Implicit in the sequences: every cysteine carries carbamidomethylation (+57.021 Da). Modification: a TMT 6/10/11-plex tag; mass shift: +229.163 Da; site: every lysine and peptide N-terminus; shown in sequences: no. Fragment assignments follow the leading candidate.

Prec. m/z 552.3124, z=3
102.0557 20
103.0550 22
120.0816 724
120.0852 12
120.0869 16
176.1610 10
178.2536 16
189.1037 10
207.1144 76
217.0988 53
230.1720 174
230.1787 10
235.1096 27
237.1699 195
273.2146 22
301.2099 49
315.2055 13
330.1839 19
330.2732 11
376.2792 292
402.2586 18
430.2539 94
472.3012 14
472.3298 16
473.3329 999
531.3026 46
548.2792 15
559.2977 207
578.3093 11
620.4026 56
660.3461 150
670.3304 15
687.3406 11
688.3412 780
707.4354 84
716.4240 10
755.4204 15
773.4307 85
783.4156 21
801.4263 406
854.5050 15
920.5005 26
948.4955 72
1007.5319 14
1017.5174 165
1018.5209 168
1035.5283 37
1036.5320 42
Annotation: 102.0557 (E immonium); 120.0816 (F immonium); 207.1144 (int FS-CO); 217.0988 (int FS-H2O); 230.1720 (whole tag); 235.1096 (int FS); 237.1699 (y2(2+)); 273.2146 (a1); 301.2099 (b1); 376.2792 (y1); 402.2586 (a2); 430.2539 (b2); 473.3329 (y2); 531.3026 (a3); 559.2977 (b3); 620.4026 (y3); 660.3461 (a4); 670.3304 (b4-H2O); 688.3412 (b4); 707.4354 (y4); 773.4307 (a5); 783.4156 (b5-H2O); 801.4263 (b5); 854.5050 (y5); 920.5005 (a6); 948.4955 (b6); 1007.5319 (a7); 1017.5174 (b7-H2O); 1018.5209 (b7-H2O isotope); 1035.5283 (b7); 1036.5320 (b7 isotope)
Ranking:
- AEEELFSFPK: 0.99
PTMs: only the fixed ones | Precursor mass error: +8.1 ppm | Backbone bonds with an ion: 9 of 9 | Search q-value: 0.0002 | Protein: MazG family protein (Dhaf_0134, B8FZC0) | Location: 350-359 | Measured neutral mass: 1653.915 Da

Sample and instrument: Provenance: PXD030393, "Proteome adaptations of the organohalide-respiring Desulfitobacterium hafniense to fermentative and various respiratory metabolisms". The sample material stems from Desulfitobacterium hafniense DCB-2. Sample conditions: strain: DCB-2; material: cells; extract: OFF-Gel peptide fraction; fraction: 01. Digest: trypsin. Recorded with HCD fragmentation (instrument: Orbitrap Fusion Lumos).